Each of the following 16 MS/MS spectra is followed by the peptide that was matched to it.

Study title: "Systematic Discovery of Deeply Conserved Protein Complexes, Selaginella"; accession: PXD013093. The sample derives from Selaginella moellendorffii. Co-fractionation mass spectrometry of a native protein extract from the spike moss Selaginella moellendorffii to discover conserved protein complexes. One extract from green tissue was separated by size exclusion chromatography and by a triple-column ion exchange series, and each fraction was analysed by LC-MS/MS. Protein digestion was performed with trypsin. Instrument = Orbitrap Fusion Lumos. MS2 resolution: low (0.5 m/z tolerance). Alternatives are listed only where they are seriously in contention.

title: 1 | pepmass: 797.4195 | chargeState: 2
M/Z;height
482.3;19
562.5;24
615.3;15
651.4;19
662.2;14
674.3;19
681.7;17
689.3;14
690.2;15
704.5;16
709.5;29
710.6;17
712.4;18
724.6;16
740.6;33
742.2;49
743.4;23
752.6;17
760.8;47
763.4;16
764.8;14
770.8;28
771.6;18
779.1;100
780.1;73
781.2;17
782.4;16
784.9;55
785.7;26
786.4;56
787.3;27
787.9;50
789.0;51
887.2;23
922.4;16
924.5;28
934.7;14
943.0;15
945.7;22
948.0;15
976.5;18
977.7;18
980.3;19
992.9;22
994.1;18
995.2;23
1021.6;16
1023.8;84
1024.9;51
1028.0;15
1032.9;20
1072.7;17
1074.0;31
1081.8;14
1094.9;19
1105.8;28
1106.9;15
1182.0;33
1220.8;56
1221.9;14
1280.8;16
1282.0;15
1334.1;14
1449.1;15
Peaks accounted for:
  1032.9 y9
  562.5 b4
  709.5 b5 +F
  1105.8 b9
  1220.8 b10 +D
  787.9 prec-H2O 2+
  710.6 b5 iso1
  1106.9 b9 iso1
  1221.9 b10 iso1
Plausible peptides: {"RFEEFPSVLDINK": "95%"}
Precursor mass error: +2.9 ppm | Backbone bonds with an ion: 4 of 12

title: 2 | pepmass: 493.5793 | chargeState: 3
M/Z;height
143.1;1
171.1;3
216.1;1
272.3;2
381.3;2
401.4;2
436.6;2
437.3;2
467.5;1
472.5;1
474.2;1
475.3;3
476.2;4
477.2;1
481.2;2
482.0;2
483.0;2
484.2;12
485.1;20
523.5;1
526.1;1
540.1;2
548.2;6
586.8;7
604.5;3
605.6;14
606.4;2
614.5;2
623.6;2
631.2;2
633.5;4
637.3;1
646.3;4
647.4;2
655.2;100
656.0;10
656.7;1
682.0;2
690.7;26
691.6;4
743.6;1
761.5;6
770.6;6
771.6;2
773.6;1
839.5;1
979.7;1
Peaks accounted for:
  272.3 y2 +PR
  548.2 y9 2+
  605.6 y10 2+ +D
  655.2 y11 2+ +V
  690.7 y12 2+ +A
  171.1 b2 +VA
  604.5 b11 2+
Plausible peptides: {"VAVDDHVENVEPR": "99%"}
Precursor mass error: -0.0 ppm | Backbone bonds with an ion: 5 of 12

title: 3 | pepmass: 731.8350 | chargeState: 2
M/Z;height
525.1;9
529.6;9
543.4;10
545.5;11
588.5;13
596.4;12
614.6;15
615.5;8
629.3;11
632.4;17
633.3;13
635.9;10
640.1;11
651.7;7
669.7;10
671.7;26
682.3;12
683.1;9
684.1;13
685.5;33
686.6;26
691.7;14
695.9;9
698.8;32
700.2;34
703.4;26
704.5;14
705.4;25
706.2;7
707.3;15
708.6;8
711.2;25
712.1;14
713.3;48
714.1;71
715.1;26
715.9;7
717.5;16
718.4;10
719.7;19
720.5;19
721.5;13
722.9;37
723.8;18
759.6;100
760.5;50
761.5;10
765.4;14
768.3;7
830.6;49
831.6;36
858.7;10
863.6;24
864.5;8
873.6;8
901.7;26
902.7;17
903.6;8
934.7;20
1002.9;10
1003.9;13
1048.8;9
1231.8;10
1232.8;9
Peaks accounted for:
  588.5 y5
  722.9 prec-H2O 2+
Plausible peptides: {"LADDNAQM(ox)QEVGR": "90%"}
Precursor mass error: +2.5 ppm | Backbone bonds with an ion: 1 of 12

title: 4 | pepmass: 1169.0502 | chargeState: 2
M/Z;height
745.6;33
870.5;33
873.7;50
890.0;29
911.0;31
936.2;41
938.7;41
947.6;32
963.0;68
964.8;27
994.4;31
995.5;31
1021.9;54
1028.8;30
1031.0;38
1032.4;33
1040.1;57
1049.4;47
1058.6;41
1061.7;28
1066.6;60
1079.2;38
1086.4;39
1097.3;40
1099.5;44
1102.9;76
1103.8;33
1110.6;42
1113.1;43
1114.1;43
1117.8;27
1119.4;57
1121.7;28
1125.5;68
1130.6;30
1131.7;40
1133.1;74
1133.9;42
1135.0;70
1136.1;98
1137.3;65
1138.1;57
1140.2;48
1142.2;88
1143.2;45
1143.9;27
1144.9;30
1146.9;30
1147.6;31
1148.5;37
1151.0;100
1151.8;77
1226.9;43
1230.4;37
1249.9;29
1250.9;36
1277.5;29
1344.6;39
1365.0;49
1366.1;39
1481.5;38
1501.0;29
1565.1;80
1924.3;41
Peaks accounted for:
  745.6 y6
  873.7 y7 +Q
  1102.9 y9 +TQ
  1249.9 y10 +M(ox)
  1365.0 y11 +D
  1565.1 y13 +SL
  1924.3 y17
  1103.8 y9 iso1
  1366.1 y11 iso1
Plausible peptides: {"EGNLSTGNSLDM(ox)TQQDEQLIK": "90%"}
Precursor mass error: +2.4 ppm | Backbone bonds with an ion: 7 of 20

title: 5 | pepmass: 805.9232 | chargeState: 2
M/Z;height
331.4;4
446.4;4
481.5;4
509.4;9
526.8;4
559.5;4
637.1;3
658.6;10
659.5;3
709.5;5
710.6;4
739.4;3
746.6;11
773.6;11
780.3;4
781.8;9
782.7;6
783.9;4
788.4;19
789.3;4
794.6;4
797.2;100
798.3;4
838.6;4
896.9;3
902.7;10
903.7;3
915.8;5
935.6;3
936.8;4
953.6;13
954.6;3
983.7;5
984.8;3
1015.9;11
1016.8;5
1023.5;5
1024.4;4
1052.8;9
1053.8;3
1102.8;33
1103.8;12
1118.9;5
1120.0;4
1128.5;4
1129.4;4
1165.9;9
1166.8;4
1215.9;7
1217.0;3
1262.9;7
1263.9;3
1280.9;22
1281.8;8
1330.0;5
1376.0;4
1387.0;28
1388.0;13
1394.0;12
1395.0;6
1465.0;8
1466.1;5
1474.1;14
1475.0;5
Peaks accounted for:
  331.4 y3 +IAK
  446.4 y4 +D
  559.5 y5 +I
  658.6 y6 +V
  773.6 y7 +D
  902.7 y8 +E
  1015.9 y9 +L
  1102.8 y10 +S
  1215.9 y11 +I
  1330.0 y12 +N
  1387.0 y13 +G
  1474.1 y14 +S
  509.4 b5
  709.5 b7 +SL
  838.6 b8 +E
  953.6 b9 +D
  1052.8 b10 +V
  1165.9 b11 +I
  1280.9 b12 +D
  1394.0 b13 +I
  1465.0 b14 +A
  935.6 b9-H2O
  936.8 b9-NH3
  1262.9 b12-H2O
  1376.0 b13-H2O
  481.5 a5
  797.2 prec-H2O 2+
  659.5 y6 iso1
  903.7 y8 iso1
  954.6 b9 iso1
  1016.8 y9 iso1
  1053.8 b10 iso1
  1103.8 y10 iso1
  1166.8 b11 iso1
  1217.0 y11 iso1
  1281.8 b12 iso1
  1388.0 y13 iso1
  1395.0 b13 iso1
  1466.1 b14 iso1
  1475.0 y14 iso1
Plausible peptides: {"HSGNISLEDVIDIAK": "99%"}
Precursor mass error: +0.4 ppm | Backbone bonds with an ion: 14 of 14

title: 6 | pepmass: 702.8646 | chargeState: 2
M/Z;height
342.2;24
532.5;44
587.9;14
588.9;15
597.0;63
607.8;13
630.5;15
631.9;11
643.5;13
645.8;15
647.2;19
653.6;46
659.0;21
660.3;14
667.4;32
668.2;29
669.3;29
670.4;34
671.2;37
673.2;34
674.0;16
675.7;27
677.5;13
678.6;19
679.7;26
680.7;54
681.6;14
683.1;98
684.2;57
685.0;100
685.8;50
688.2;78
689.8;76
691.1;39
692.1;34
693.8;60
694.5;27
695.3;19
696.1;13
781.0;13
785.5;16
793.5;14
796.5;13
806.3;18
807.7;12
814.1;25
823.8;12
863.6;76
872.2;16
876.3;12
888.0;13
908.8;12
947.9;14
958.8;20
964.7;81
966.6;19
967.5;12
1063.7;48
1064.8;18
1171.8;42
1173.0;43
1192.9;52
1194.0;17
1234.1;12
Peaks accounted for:
  677.5 y6
  863.6 y8 +GE
  964.7 y9 +T
  1063.7 y10 +V
  532.5 y10 2+
  1192.9 y11 +E
  597.0 y11 2+
  653.6 y12 2+ +I
  1171.8 b11
  693.8 prec-H2O 2+
  1064.8 y10 iso1
  1194.0 y11 iso1
Plausible peptides: {"VIEVTGEKGEESK": "99%"}
Precursor mass error: +0.2 ppm | Backbone bonds with an ion: 7 of 12

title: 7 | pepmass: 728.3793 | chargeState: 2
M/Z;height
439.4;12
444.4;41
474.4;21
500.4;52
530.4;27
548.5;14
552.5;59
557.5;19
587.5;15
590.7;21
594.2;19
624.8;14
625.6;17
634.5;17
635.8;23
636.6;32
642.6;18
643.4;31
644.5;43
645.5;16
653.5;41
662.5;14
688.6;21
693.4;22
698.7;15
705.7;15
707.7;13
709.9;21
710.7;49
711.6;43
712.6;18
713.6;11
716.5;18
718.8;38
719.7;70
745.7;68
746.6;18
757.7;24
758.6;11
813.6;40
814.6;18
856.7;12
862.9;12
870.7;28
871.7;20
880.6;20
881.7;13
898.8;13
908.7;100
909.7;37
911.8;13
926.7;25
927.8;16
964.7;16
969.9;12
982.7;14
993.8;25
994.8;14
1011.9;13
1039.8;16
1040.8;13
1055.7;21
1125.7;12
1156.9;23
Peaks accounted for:
  474.4 y4
  587.5 y5 +L
  688.6 y6 +T
  745.7 y7 +G
  908.7 y8 +Y
  1055.7 y9 +F
  1156.9 y10 +T
  643.4 y11 2+ +E
  548.5 b5
  982.7 b9
  530.4 b5-H2O
  964.7 b9-H2O
  719.7 prec-H2O 2+
  746.6 y7 iso1
  909.7 y8 iso1
Plausible peptides: {"AVETFYGTLDALR": "99%"}
Precursor mass error: +2.4 ppm | Backbone bonds with an ion: 8 of 12

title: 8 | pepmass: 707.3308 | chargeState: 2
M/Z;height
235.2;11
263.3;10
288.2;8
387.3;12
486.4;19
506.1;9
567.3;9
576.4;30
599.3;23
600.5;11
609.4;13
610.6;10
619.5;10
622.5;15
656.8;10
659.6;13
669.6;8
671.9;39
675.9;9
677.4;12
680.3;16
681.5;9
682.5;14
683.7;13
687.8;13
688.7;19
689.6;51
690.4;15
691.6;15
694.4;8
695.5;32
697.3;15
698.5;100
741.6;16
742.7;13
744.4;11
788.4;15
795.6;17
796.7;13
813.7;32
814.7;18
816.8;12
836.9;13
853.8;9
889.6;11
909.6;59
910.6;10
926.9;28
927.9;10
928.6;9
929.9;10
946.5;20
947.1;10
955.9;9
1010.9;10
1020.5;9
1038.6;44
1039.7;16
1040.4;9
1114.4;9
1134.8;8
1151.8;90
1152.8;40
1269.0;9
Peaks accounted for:
  609.4 y5
  795.6 y7 +GE
  909.6 y8 +N
  1038.6 y9 +E
  1151.8 y10 +L
  576.4 y10 2+
  263.3 b2 +YV
  619.5 b5 +LEN
  788.4 b7-NH3
  235.2 a2
  698.5 prec-H2O 2+
  910.6 y8 iso1
  1039.7 y9 iso1
  1152.8 y10 iso1
Plausible peptides: {"YVLENGEDAFEK": "99%"}
Precursor mass error: +0.8 ppm | Backbone bonds with an ion: 5 of 11

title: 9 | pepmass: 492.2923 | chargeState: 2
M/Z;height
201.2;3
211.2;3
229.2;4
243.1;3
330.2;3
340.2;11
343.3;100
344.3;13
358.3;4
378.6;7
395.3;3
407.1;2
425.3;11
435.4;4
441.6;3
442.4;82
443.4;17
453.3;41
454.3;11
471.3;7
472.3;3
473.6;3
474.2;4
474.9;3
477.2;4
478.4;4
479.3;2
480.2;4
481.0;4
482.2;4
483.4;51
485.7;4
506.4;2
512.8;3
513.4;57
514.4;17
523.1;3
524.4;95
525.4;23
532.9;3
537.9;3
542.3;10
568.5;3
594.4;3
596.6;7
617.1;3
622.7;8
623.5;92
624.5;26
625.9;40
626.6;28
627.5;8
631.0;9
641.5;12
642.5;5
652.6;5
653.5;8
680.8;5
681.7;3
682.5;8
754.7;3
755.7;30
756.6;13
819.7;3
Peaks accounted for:
  343.3 y3 +PVK
  442.4 y4 +V
  513.4 y5 +A
  626.6 y6 +L
  755.7 y7 +E
  358.3 b3 +EVE
  471.3 b4 +L
  542.3 b5 +A
  641.5 b6 +V
  211.2 b2-H2O
  340.2 b3-H2O
  453.3 b4-H2O
  524.4 b5-H2O
  623.5 b6-H2O
  819.7 b8-H2O
  201.2 a2
  330.2 a3
  483.4 prec-H2O 2+
  443.4 y4 iso1
  454.3 b4-H2O iso1
  472.3 b4 iso1
  514.4 y5 iso1
  525.4 b5-H2O iso1
  624.5 b6-H2O iso1
  627.5 y6 iso1
  642.5 b6 iso1
  756.6 y7 iso1
Plausible peptides: {"EVELAVPVK": "99%"}
Precursor mass error: +0.2 ppm | Backbone bonds with an ion: 5 of 8

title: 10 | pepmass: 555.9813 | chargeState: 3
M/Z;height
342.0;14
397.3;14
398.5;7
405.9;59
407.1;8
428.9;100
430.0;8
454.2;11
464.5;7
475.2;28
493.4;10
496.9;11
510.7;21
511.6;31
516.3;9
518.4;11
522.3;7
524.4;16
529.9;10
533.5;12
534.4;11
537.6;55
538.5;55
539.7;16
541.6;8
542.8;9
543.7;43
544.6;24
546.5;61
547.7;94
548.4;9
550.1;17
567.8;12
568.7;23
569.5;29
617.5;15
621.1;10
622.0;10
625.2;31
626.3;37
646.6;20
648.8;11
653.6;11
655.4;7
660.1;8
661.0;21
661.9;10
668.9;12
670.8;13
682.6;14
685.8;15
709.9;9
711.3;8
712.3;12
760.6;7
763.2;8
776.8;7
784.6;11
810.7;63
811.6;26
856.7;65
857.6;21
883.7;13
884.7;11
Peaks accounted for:
  533.5 y5
  646.6 y6 +I
  856.7 y8 +PL
  428.9 y8 2+
  569.5 b5
  682.6 b6 +L
  342.0 b6 2+
  810.7 b7 +Q
  405.9 b7 2+
  567.8 b10 2+ +PLI
  625.2 b11 2+ +D
  811.6 b7 iso1
  857.6 y8 iso1
Plausible peptides: {"RPVTDLQPLIDSGVR": "95%"}
Precursor mass error: +0.7 ppm | Backbone bonds with an ion: 6 of 14

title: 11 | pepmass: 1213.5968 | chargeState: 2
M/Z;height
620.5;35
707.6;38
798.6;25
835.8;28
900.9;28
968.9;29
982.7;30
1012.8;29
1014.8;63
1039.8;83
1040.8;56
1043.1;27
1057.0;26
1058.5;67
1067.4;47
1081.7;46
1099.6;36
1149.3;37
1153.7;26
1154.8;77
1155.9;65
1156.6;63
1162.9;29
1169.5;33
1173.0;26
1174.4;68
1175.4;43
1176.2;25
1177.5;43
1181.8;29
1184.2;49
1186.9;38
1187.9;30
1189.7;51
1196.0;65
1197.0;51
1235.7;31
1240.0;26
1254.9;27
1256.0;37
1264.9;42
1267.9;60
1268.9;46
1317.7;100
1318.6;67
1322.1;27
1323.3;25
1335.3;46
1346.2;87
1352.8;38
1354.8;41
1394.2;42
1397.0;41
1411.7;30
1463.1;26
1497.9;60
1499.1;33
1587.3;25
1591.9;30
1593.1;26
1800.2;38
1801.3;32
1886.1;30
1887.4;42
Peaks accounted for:
  620.5 y6
  707.6 y7 +S
  835.8 y8 +Q
  982.7 y9 +F
  1039.8 y10 +G
  1154.8 y11 +D
  1267.9 y12 +L
  1397.0 y13 +E
  1497.9 y14 +T
  1886.1 y17 +QM(ox)L
  1149.3 y21 2+
  1591.9 b14
  798.6 b7-H2O
  1012.8 b9-H2O
  1254.9 b11-H2O
  1040.8 y10 iso1
  1155.9 y11 iso1
  1268.9 y12 iso1
  1499.1 y14 iso1
  1593.1 b14 iso1
Plausible peptides: {"EQGLIQM(ox)LTELDGFQSGLTSSR": "99%"}
Precursor mass error: -0.2 ppm | Backbone bonds with an ion: 11 of 21

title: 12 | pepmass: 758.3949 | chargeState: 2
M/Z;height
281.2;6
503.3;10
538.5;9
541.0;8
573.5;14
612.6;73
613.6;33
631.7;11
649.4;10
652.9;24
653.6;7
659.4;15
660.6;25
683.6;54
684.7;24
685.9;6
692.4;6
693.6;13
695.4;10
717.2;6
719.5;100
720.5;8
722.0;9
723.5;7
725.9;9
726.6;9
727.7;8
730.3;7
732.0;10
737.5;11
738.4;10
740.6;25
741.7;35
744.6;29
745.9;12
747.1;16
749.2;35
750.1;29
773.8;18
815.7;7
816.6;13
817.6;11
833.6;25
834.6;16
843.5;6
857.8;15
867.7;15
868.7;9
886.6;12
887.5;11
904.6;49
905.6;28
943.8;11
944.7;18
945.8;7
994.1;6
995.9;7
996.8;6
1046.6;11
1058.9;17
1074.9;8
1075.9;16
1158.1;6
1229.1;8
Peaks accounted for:
  612.6 y5
  683.6 y6 +A
  867.7 y8 +LA
  995.9 y9 +Q
  649.4 b5
  833.6 b7 +LA
  904.6 b8 +A
  503.3 b4-H2O
  744.6 b6-H2O
  816.6 b7-NH3
  886.6 b8-H2O
  749.2 prec-H2O 2+
  613.6 y5 iso1
  684.7 y6 iso1
  834.6 b7 iso1
  868.7 y8 iso1
  905.6 b8 iso1
Plausible peptides: {"EDFEQLAAPLLNR": "90%"}
Precursor mass error: +1.5 ppm | Backbone bonds with an ion: 4 of 12

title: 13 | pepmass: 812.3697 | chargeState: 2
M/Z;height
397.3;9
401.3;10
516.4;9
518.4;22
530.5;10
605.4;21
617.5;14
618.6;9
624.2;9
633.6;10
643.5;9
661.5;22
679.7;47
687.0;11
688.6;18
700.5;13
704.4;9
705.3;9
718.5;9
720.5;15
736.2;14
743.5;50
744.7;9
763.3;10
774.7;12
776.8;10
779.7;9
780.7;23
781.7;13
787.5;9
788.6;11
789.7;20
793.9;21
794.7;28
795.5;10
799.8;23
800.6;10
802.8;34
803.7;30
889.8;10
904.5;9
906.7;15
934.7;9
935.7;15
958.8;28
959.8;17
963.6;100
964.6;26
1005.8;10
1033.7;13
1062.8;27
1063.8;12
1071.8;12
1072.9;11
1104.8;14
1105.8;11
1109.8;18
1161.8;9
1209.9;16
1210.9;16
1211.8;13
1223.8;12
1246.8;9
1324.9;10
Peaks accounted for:
  401.3 y3 +PER
  605.4 y5 +GM(ox)
  720.5 y6 +D
  963.6 y9 +GVS
  1062.8 y10 +V
  1324.9 y12 +DF
  661.5 b6
  718.5 b7 +G
  904.5 b9 +VS
  1223.8 b12 +DGM(ox)
  397.3 b4-H2O
  643.5 b6-H2O
  700.5 b7-H2O
  633.6 a6
  964.6 y9 iso1
  1063.8 y10 iso1
Plausible peptides: {"EGIDFVGVSDGM(ox)PER": "99%"}
Precursor mass error: +0.1 ppm | Backbone bonds with an ion: 7 of 14

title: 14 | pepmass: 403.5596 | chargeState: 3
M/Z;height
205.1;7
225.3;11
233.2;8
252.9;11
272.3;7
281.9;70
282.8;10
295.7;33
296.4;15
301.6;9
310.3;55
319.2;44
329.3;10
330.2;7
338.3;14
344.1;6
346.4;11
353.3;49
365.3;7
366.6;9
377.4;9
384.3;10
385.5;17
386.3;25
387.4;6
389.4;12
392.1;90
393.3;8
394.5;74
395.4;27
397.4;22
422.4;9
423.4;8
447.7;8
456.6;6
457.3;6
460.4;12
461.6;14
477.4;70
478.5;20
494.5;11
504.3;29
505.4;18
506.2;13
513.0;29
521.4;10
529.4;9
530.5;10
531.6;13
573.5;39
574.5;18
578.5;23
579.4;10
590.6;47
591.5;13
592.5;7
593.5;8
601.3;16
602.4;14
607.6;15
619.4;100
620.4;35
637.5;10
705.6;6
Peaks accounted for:
  389.4 y3 +QNK
  504.3 y4 +D
  252.9 y4 2+
  619.4 y5 +D
  310.3 y5 2+
  477.4 b4
  590.6 b5 +I
  295.7 b5 2+
  705.6 b6 +D
  353.3 b6 2+
  233.2 b2-H2O
  478.5 b4 iso1
  591.5 b5 iso1
  620.4 y5 iso1
Plausible peptides: {"LHLLIDDQNK": "95%"}
Precursor mass error: +0.7 ppm | Backbone bonds with an ion: 4 of 9

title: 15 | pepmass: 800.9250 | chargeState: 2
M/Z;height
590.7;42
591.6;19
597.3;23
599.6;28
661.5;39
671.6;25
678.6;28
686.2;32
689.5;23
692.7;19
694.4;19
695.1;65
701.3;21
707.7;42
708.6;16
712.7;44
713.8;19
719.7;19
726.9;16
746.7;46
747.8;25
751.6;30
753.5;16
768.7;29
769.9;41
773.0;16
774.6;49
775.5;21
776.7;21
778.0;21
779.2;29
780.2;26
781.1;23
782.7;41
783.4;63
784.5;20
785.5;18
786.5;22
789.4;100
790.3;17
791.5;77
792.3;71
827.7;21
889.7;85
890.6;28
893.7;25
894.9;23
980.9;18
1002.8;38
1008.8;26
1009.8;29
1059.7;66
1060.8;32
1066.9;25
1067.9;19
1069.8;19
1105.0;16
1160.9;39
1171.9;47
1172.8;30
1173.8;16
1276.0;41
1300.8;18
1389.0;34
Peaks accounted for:
  661.5 y5
  774.6 y6 +I
  889.7 y7 +D
  1002.8 y8 +I
  1059.7 y9 +G
  1160.9 y10 +T
  1276.0 y11 +D
  1389.0 y12 +L
  695.1 y12 2+
  751.6 y13 2+ +L
  599.6 b6
  712.7 b7 +I
  827.7 b8 +D
  1069.8 b10 +IE
  713.8 b7 iso1
  775.5 y6 iso1
  890.6 y7 iso1
  1060.8 y9 iso1
Plausible peptides: {"VLLDTGIDIEELDR": "99%"}
Precursor mass error: -0.1 ppm | Backbone bonds with an ion: 10 of 13

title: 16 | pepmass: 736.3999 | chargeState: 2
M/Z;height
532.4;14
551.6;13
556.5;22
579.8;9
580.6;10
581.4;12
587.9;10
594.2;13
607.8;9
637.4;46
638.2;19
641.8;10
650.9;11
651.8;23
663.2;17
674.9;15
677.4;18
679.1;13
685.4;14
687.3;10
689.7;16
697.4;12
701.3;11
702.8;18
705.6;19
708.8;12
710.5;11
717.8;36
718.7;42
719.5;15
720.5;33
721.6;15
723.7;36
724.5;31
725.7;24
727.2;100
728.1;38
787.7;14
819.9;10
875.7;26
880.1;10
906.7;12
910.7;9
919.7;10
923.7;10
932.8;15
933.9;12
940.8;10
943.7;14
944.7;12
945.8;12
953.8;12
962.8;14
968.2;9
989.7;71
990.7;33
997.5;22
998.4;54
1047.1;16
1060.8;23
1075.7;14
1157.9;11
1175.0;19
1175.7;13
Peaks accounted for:
  532.4 y4
  875.7 y7 +PFV
  932.8 y8 +G
  989.7 y9 +G
  1060.8 y10 +A
  1175.0 y11 +N
  637.4 y12 2+ +V
  687.3 y13 2+ +V
  940.8 b10
  580.6 b7-NH3
  923.7 b10-NH3
  727.2 prec-H2O 2+
  990.7 y9 iso1
Plausible peptides: {"VVVNAGGPFVDELR": "99%"}
Precursor mass error: +1.5 ppm | Backbone bonds with an ion: 8 of 13